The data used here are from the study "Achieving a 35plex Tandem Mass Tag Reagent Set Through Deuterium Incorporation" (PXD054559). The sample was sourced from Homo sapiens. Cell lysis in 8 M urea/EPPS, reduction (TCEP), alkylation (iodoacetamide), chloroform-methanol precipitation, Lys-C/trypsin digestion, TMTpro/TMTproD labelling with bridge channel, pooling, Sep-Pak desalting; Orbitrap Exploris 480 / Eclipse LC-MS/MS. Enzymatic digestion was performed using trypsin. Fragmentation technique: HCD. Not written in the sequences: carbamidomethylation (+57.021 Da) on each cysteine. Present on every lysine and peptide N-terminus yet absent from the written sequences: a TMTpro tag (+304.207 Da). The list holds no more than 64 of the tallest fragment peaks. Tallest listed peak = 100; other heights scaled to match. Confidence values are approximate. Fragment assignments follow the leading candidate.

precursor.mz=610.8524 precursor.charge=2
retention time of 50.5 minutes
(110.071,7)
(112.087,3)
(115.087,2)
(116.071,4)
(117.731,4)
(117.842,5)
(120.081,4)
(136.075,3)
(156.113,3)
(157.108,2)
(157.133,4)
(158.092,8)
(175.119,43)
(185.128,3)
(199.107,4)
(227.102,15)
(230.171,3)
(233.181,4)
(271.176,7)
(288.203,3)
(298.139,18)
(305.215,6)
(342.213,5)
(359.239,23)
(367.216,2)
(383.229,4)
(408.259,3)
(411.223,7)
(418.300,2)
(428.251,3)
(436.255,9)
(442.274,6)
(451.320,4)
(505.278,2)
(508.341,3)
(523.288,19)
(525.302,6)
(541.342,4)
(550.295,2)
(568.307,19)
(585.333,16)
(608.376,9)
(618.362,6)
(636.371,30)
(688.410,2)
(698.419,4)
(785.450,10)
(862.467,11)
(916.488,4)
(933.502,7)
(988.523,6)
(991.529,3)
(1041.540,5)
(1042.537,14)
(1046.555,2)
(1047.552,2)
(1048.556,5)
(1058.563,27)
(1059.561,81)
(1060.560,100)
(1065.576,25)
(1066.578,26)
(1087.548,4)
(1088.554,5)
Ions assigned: 112.087: immonium R-NH3; 157.108: y1-H2O; 158.092: y1-NH3; 175.119: y1; 271.176: y2-NH3; 288.203: y2; 298.139: PEA internal; 305.215: tag ion; 342.213: y3-NH3; 359.239: y3; 408.259: a1; 411.223: IPEA internal; 436.255: b1; 505.278: b2-H2O; 523.288: b2; 568.307: y5-NH3; 585.333: y5; 608.376: a3; 618.362: b3-H2O; 636.371: b3; 698.419: y6; 785.450: y7; 862.467: b5; 933.502: b6
Best match: MSIPEALR 99%
Elemental formula: C47[13C]7H94N12[15N]2O15S | Explained intensity: 40% | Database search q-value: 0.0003 | From protein: Epiplakin (EPPK1, P58107)